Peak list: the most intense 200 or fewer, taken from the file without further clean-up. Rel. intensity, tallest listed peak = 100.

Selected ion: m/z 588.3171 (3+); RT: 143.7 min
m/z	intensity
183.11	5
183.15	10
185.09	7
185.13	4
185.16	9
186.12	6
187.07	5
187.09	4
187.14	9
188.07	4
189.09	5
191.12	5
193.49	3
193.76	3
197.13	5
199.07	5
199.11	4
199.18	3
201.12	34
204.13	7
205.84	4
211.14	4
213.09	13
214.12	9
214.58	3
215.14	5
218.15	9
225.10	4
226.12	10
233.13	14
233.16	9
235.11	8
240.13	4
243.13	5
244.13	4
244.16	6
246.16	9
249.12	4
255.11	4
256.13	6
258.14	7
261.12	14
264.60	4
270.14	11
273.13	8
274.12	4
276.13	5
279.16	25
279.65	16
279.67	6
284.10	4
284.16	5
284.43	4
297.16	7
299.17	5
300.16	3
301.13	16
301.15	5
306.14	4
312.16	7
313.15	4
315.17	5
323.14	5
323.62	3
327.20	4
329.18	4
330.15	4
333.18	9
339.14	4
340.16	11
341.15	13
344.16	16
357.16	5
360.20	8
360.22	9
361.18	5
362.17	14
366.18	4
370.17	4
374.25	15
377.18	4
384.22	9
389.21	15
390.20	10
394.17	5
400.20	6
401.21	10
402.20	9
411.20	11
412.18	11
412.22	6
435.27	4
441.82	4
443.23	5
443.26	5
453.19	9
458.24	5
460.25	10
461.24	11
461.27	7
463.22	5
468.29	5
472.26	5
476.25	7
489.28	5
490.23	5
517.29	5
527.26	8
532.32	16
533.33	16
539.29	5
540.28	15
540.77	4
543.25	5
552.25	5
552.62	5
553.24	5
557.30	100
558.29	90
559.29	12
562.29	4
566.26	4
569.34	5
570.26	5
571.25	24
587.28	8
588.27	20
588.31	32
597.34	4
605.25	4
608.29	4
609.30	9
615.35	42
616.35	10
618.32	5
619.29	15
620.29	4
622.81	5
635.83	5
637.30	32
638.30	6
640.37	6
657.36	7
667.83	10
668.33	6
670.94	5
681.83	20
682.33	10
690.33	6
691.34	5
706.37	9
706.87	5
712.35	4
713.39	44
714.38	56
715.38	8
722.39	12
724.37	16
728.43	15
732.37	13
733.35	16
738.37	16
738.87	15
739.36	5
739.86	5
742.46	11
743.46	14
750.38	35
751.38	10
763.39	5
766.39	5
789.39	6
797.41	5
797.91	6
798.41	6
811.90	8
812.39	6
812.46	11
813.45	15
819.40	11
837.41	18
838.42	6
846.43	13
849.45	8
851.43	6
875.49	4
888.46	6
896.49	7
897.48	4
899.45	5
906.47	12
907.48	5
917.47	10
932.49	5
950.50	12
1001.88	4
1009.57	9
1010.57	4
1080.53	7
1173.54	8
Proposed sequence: VTPYTFGALVGVPAGN[Deamidated]AK
P(correct): 0.95
PTMs: deamidation on N16 | Formula: C82H127N19O24 | Share of listed intensity explained: 27% | Bonds covered: 11 of 17 | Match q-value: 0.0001 | Observed mass: 1761.929 Da
Assigned peaks: y6 (558.29) | y8 (714.38) | b2 (201.12) | precursor(3+) (588.31) | internal PYTFGA (637.30) | b8 (837.41) | y6(2+) (279.65) | internal TPY-H2O (344.16) | y9 (813.45) | internal TPY (362.17) | internal PAGN[Deamidated] (341.15) | y6 isotope (559.29) | b9 (950.50) | internal YTF (412.18) | b4 (461.24) | b8-H2O (819.40) | internal PAG (226.12) | y4 (390.20) | y3 (333.18) | y2 (218.15) | y8 isotope (715.38) | y7 (657.36) | internal PYTFGA isotope (638.30) | b8 isotope (838.42) | y3-H2O (315.17) | b9-H2O (932.49) | b2-H2O (183.11) | internal YTF-H2O (394.17) | internal FGA (276.13) | b6-H2O (691.34) | b4-H2O (443.23) | internal TPYT (463.22) | b5 (562.29) | y7(2+) (329.18) | internal TFG (306.14) | internal TFGA (377.18) | internal PYTFG (566.26) | y4-NH3(2+) (187.09)

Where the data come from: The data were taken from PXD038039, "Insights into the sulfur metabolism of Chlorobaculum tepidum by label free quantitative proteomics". This sample is of Chlorobaculum tepidum TLS origin. The sample: material: whole cell lysate; time: 20 hours post incubation. Proteins were subjected to digestion with trypsin. The spectra were recorded with HCD fragmentation.